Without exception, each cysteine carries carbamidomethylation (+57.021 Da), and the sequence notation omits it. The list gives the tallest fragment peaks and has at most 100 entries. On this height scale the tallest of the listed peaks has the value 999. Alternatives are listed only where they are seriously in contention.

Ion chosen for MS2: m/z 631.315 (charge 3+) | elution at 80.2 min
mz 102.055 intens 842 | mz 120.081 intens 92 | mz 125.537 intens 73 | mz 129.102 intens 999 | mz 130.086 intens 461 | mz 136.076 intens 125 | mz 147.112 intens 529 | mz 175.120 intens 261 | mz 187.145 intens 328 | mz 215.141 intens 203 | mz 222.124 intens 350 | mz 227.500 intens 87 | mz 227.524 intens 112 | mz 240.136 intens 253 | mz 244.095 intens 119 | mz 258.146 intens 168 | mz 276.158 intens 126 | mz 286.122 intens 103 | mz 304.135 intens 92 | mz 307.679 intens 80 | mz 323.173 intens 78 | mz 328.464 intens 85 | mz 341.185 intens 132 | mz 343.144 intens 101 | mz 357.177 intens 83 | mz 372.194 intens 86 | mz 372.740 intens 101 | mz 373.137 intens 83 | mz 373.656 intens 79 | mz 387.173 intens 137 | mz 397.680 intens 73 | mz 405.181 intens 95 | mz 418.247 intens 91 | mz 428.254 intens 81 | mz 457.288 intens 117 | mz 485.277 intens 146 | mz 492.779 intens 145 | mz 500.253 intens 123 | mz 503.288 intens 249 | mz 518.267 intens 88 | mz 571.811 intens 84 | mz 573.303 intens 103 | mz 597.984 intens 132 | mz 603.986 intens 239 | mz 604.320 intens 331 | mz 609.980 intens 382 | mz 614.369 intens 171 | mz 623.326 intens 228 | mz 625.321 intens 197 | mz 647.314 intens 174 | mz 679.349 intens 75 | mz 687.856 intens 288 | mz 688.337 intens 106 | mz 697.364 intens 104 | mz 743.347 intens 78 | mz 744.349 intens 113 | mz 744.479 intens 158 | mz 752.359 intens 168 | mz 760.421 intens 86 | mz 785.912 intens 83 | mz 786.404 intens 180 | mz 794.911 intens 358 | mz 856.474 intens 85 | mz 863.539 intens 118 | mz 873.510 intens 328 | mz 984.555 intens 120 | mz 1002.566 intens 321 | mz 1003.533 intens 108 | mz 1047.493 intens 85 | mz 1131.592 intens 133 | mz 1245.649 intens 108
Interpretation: [Formyl]-M[Oxidation]KTLENEEEIKNLEK
Chance of being right: 0.85
Mods: formylation on the N-terminus and oxidation on M1
Bonds covered: 12 of 14
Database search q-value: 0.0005
From protein: Respiratory supercomplex factor 1, mitochondrial (RCF1, Q03713)
Protein positions: 133-147
Taxon: Saccharomyces cerevisiae
Stretches of unproven order: M1-K2, I10-K11
Explained peaks: y1+ 147.112 | y2+ 276.158 | y4+ 503.288 | y6+ 744.479 | y6++ 372.740 | y7+ 873.510 | y8+ 1002.566 | y9+ 1131.592 | y10+ 1245.649 | y10++ 623.326 | y11++ 687.856 | y13++ 794.911 | b2+ 304.135 | b3+ 405.181 | b4+ 518.267 | b5+ 647.314 | b12++ 752.359 | y1-H2O+ 129.102 | y1-NH3+ 130.086 | y2-H2O+ 258.146 | y4-H2O+ 485.277 | y5-NH3++ 307.679 | y7-NH3+ 856.474 | y7-H2O++ 428.254 | y8-H2O+ 984.555 | y8-H2O++ 492.779 | y13-H2O++ 785.912 | y13-NH3++ 786.404 | b2-CH4SO+ 240.136 | b2-H2O+ 286.122 | b3-CH4SO+ 341.185 | b3-H2O+ 387.173 | b4-H2O+ 500.253 | b6-H2O+ 743.347 | precursor-H2O+++ 625.321 | TL-CO internal 187.145 | TL internal 215.141 | EN internal 244.095 | ENE internal 373.137 | imm E 102.055

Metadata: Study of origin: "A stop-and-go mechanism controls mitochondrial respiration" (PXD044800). organism=Saccharomyces cerevisiae. Conditions of this sample: material: mitochondria. Digestion of the proteins employed trypsin. The measurements were made on Orbitrap Exploris 480.